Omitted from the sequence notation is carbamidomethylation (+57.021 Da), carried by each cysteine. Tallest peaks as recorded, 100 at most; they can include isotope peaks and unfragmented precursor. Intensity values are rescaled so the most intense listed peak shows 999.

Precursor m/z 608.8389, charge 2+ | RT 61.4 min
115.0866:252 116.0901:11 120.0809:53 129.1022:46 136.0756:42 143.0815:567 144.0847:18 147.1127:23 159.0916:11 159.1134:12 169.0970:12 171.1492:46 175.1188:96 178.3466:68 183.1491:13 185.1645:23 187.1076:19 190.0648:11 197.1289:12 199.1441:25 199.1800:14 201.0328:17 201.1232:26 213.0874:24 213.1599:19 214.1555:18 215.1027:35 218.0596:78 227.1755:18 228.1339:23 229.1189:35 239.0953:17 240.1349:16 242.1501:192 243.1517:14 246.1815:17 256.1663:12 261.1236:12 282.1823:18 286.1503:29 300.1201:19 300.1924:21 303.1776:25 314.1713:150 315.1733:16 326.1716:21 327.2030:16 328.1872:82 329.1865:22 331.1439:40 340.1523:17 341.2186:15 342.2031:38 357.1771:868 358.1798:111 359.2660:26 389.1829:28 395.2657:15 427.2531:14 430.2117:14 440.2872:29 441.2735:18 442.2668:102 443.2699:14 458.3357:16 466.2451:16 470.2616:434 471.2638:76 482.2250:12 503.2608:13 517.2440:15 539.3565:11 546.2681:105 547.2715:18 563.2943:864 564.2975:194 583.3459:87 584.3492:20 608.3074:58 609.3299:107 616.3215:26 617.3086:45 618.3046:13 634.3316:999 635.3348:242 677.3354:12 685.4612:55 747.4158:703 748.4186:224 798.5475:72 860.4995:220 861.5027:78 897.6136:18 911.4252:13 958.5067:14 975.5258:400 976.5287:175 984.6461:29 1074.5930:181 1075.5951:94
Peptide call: [Carbamyl]-VVDLLAPYQR, probability 90%
Molecular formula: C55H89N15O16
Precursor mass error: +1.7 ppm
Bonds covered: 9 of 9
Observed mass: 1215.663 Da
Ions assigned:
115.0866,a1
116.0901,a1 isotope
136.0756,Y immonium
143.0815,b1
144.0847,b1 isotope
169.0970,int. AP
175.1188,y1
187.1076,int. VD-28
199.1800,int. LL-28
201.1232,int. DL-28
214.1555,a2
215.1027,int. VD
227.1755,int. LL
229.1189,int. DL
242.1501,b2
243.1517,b2 isotope
261.1236,int. PY
282.1823,int. LAP
286.1503,y2-17
303.1776,y2
328.1872,int. VDL
342.2031,int. DLL
357.1771,b3
358.1798,b3 isotope
389.1829,int. PYQ
395.2657,int. LLAP
441.2735,int. VDLL
442.2668,a4
443.2699,a4 isotope
466.2451,y3
470.2616,b4
471.2638,b4 isotope
546.2681,y4-17
547.2715,y4-17 isotope
563.2943,y4
564.2975,y4 isotope
583.3459,b5
584.3492,b5 isotope
617.3086,y5-17
634.3316,y5
635.3348,y5 isotope
747.4158,y6
748.4186,y6 isotope
860.4995,y7
861.5027,y7 isotope
958.5067,y8-17
975.5258,y8
976.5287,y8 isotope
1074.5930,y9
1075.5951,y9 isotope

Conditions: The sample was sourced from Arabidopsis thaliana. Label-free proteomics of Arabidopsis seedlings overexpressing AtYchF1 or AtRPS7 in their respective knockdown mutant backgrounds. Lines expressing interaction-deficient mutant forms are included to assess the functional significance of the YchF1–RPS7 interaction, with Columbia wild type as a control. The sample: material: whole seedlings; time: 11 days old. Enzyme: trypsin. The peptide ions were fragmented by HCD; the mass spectrometer was Orbitrap Fusion Lumos.